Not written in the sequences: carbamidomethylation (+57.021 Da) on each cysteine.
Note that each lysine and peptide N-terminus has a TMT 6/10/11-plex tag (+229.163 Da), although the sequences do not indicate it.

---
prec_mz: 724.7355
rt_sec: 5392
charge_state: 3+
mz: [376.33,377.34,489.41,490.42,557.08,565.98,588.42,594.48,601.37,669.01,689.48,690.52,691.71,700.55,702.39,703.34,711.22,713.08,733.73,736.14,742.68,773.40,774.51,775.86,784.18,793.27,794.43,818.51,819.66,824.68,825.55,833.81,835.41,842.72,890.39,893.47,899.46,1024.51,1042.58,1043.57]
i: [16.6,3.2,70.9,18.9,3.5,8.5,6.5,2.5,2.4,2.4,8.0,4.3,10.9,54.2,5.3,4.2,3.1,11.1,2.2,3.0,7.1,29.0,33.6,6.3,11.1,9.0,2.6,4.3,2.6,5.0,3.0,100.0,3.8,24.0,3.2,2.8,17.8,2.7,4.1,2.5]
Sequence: SNGLTAPN(deam)GPSQETVIK, probability 95%
Formula: C88[13C]8H160N22[15N]2O32 | Monoisotopic mass: 2171.1840 Da | Precursor neutral mass: 2171.185 Da | Order taken from the database: S1-L4, P7-N8, P10-Q12
Marked peaks:
y1+: 376.33
y1+ iso1: 377.34
y2+: 489.41
y2+ iso1: 490.42
y8++: 565.98
y3+: 588.42
y9++: 594.48
b4+: 601.37
y4+: 689.48
y4+ iso1: 690.52
y11-H2O++ or y11-NH3++: 691.71
y11++: 700.55
b5+: 702.39
y12++: 736.14
b6+: 773.40
b14++: 793.27
y5+: 818.51
y5+ iso1: 819.66
b15++ or y14++: 842.72
b16++: 899.46
b9-H2O+: 1024.51
b9+: 1042.58
b9+ iso1: 1043.57

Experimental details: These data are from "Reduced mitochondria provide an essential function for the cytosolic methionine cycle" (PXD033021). Taxon: Paratrimastix pyriformis. The sample: material: cells; tmt channels: differential centrifugation subcellular fractions (LOPIT). Digested with trypsin. MS instrument: Orbitrap Fusion | fragmentation: CID. Low-resolution MS/MS; allow 0.5 m/z on fragment masses.